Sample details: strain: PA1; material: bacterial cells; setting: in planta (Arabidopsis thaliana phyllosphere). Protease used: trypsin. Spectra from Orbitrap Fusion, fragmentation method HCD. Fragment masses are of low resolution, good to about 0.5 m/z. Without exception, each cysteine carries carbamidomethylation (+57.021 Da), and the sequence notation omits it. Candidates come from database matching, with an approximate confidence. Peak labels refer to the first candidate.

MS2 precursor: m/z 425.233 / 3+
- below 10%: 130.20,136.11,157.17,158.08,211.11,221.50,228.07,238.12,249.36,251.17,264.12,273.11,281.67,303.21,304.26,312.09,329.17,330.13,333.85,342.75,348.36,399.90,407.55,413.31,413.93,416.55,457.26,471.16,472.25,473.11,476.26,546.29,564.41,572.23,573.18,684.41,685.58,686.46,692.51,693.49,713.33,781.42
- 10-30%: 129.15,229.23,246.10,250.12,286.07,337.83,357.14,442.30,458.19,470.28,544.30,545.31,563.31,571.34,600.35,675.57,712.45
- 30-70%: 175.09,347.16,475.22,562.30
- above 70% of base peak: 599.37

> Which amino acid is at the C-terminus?
R, arginine.

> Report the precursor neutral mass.
First m/z − 1.00728, then × 3: 1272.677 Da.

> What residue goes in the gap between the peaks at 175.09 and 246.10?
The spacing comes out at 71.01. That corresponds to alanine (A), residue mass 71.04.

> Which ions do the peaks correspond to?
157.17,y1-H2O
175.09,y1
211.11,b2-NH3
228.07,b2
238.12,y4++
246.10,y2
281.67,y5++
347.16,y3
357.14,b3
457.26,y4-H2O
458.19,y4-NH3
470.28,b4
471.16,b4 isotope
475.22,y4
476.26,y4 isotope
544.30,y5-H2O
562.30,y5
563.31,y5 isotope
599.37,b5
600.35,b5 isotope
712.45,b6
713.33,b6 isotope
781.42,b7-H2O

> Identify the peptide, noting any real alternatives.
{"AREIELSQTAR": "99%"}

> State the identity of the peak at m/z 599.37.
The peak at m/z 599.37 belongs to b5, i.e. the first 5 residues (AREIE), charge 1+.

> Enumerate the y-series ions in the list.
y1, y2, y3, y4 and y5.

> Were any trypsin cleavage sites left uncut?
The count is 1, after R2.